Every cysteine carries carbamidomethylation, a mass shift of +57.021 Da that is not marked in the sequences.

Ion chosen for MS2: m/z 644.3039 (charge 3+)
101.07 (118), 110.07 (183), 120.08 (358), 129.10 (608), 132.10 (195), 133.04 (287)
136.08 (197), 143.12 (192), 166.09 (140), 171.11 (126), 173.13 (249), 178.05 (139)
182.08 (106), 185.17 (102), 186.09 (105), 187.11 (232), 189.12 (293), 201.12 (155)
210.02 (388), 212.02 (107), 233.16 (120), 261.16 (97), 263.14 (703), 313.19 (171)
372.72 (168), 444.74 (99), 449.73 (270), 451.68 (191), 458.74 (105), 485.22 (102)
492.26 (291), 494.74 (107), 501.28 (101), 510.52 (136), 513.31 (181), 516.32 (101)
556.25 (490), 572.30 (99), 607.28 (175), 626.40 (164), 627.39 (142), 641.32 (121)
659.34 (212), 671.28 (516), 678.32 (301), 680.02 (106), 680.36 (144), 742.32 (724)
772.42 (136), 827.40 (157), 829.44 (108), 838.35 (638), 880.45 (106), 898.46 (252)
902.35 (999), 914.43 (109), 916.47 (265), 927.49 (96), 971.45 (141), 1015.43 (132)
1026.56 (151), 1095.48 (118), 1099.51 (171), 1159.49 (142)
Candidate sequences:
1) PSKTSASIGSLCADARM[+15.9949]Y (almost certain, 99%)
Intensity explained: 51%
Cleavages seen: 12 of 17
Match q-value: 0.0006
From protein: Myelin proteolipid protein (PLP1, P60201)
Protein positions: 190-207
Measured neutral mass: 1929.890 Da
Order not fixed by the main ion series: P1-K3, T4-A6, R16-M17
Assignments:
902.35	y7
742.32	y6
838.35	y7-CH4SO
671.28	y5
556.25	y4
678.32	y6-CH4SO
492.26	y4-CH4SO
133.04	imm. C(cam)
449.73	b10-H2O++
916.47	b10
898.46	b10-H2O
659.34	b7
136.08	imm. Y
451.68	y7++
607.28	y5-CH4SO
313.19	b3
1159.49	y10
772.42	b8
1015.43	y8
641.32	b7-H2O
1095.48	y10-CH4SO
829.44	b9
182.08	y1
458.74	b10++
485.22	y3
572.30	b6

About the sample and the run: Derived from Homo sapiens. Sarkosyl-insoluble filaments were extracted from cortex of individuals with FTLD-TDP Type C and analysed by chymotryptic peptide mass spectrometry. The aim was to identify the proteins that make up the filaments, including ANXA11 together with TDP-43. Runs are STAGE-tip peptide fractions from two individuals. Sample conditions: material: prefrontal cortex, sarkosyl-insoluble filament extract; clinical group: FTLD-TDP type C; extract: sarkosyl-insoluble, chymotrypsin digest; fraction: 4. Enzyme used for proteolysis: chymotrypsin. Recorded with HCD fragmentation (instrument: Q Exactive Plus).